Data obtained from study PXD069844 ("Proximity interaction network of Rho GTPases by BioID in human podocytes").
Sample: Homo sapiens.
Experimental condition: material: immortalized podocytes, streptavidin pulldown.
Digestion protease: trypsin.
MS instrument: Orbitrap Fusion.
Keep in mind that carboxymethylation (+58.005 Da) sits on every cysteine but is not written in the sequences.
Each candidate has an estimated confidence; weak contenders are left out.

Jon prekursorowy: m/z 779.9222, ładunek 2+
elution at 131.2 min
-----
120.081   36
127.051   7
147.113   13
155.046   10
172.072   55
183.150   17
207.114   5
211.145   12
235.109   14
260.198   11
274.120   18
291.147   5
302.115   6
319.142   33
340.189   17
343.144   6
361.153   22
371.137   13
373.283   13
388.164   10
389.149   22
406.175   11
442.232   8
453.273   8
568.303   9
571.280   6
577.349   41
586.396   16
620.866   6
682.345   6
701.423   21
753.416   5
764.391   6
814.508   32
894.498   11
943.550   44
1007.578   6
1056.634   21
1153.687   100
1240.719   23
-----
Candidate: GNFSPLELDNVLLK
ID confidence: high
Alternative assignments: none found
Mods: none | Chemical formula: C71H115N17O22 | Bonds covered: 11 of 13 | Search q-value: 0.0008 | Protein: Rho GTPase-activating protein 29 (ARHGAP29, Q52LW3) | Location: 187-200 | Taxon: Homo sapiens | Order not fixed by the main ion series: G1-N2, N10-V11
Assigned peaks: 147.11 is y1+, 260.20 is y2+, 373.28 is y3+, 586.40 is y5+, 701.42 is y6+, 814.51 is y7+, 943.55 is y8+, 1056.63 is y9+, 1153.69 is y10+, 577.35 is y10++, 1240.72 is y11+, 620.87 is y11++, 172.07 is b2+, 319.14 is b3+, 406.18 is b4+, 155.05 is b2-NH3+, 302.12 is b3-NH3+, 388.16 is b4-H2O+, 389.15 is b4-NH3+, 291.15 is a3+, 183.15 is int(PL-CO), 207.11 is int(FS-CO), 211.15 is int(PL), 235.11 is int(FS), 340.19 is int(PLE), 442.23 is int(LDNV), 453.27 is int(PLEL), 568.30 is int(PLELD), 682.35 is int(PLELDN), 120.08 is Imm-F